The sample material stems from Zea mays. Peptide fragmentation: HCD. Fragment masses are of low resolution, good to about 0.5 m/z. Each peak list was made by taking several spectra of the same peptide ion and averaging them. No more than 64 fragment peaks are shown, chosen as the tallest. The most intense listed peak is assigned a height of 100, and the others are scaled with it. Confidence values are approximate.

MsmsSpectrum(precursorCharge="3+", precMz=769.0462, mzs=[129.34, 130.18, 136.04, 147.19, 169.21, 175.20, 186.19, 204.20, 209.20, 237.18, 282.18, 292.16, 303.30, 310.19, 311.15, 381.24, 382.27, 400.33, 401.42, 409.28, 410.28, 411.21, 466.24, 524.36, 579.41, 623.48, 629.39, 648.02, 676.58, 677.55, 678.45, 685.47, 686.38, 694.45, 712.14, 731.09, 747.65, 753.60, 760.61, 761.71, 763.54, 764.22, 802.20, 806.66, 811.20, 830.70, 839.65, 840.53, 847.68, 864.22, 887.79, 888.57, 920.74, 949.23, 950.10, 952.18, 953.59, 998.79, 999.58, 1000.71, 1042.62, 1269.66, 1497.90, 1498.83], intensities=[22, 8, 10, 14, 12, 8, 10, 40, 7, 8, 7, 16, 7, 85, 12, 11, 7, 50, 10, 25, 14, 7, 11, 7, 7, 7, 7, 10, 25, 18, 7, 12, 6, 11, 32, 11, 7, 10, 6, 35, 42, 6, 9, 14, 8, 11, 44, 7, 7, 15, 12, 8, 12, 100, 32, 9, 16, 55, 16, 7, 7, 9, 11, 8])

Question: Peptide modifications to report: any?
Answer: Modifications to report: none.

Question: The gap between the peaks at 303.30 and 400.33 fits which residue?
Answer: The gap amounts to 97.03; the matching residue is proline (P) at residue mass 97.05.

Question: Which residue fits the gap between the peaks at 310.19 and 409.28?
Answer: Subtraction gives 99.09, which matches the residue mass of valine (V) (99.07).

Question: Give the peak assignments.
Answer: y1+ = 147.19, y2-H2O+ = 186.19, y2+ = 204.20, a3+ = 282.18, b3-H2O+ = 292.16, y3+ = 303.30, b3+ = 310.19, a4+ = 381.24, y4+ = 400.33, y4+ isotope = 401.42, b4+ = 409.28, b5+ = 466.24, b6+ = 579.41, b12++ = 648.02, y7+ = 685.47, y7+ isotope = 686.38, b7+ = 694.45, y20+++ = 712.14, y21+++ = 731.09, b14++ = 761.71, b15-H2O++ = 802.20, y15++ = 806.66, b15++ = 811.20, b16-H2O++ = 830.70, b16++ = 839.65, y16++ = 864.22, y17++ = 920.74, y18++ = 949.23, b18++ = 953.59, y19++ = 998.79, b20-H2O++ = 1042.62

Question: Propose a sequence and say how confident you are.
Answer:
- DGHVGIDEEARDINVGPMPVGK, secure, 99%

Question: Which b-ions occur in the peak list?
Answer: b3, b4, b5, b6, b7, b12, b14, b15, b16 and b18.

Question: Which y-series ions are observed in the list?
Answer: y1, y2, y3, y4, y7, y15, y16, y17, y18, y19, y20 and y21.

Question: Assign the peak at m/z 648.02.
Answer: Identity of m/z 648.02: b12++ - the first 12 residues (DGHVGIDEEARD), charge 2+.